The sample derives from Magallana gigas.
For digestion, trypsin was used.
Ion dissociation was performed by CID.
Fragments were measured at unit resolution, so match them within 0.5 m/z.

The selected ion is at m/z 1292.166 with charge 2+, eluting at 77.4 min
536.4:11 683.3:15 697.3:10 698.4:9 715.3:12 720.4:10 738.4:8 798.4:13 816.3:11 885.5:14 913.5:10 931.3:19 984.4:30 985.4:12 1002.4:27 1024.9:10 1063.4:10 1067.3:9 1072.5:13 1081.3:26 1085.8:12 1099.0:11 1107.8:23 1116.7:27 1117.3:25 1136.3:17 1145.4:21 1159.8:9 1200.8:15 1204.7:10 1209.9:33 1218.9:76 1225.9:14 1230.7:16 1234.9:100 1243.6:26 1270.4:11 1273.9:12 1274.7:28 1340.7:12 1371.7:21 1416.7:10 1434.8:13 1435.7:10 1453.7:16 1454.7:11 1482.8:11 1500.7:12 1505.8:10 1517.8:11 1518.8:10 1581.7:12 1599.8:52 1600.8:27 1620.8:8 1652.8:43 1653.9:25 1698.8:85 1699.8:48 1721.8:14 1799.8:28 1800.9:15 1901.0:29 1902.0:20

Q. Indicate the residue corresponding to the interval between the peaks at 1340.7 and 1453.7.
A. The spacing comes out at 113.0. That corresponds to leucine or isoleucine (L/I), residue mass 113.1.

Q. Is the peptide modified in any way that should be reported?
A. No, there is none to report.

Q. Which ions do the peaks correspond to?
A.
| m/z | ion |
|---|---|
| 683.3 | y6 |
| 885.5 | y8 +TT |
| 984.4 | y9 +V |
| 1340.7 | y12 +KEV |
| 1453.7 | y13 +L |
| 1652.8 | y15 +AK |
| 1234.9 | y23++ |
| 715.3 | b7 |
| 816.3 | b8 +T |
| 931.3 | b9 +D |
| 1002.4 | b10 +A |
| 1243.6 | b12 +KL |
| 1371.7 | b13 +K |
| 1500.7 | b14 +E |
| 1599.8 | b15 +V |
| 1698.8 | b16 +V |
| 1799.8 | b17 +T |
| 1901.0 | b18 +T |
| 1116.7 | b21++ +FLA |
| 1218.9 | b23++ +GF |
| 1581.7 | y14 or b15-H2O |
| 1454.7 | y13 13C |
| 1600.8 | b15 13C |
| 1653.9 | y15 13C |
| 1699.8 | b16 13C |
| 1800.9 | b17 13C |
| 1902.0 | b18 13C |

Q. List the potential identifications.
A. DGQITEATDAKLKEVVTTFLAGFE (99%)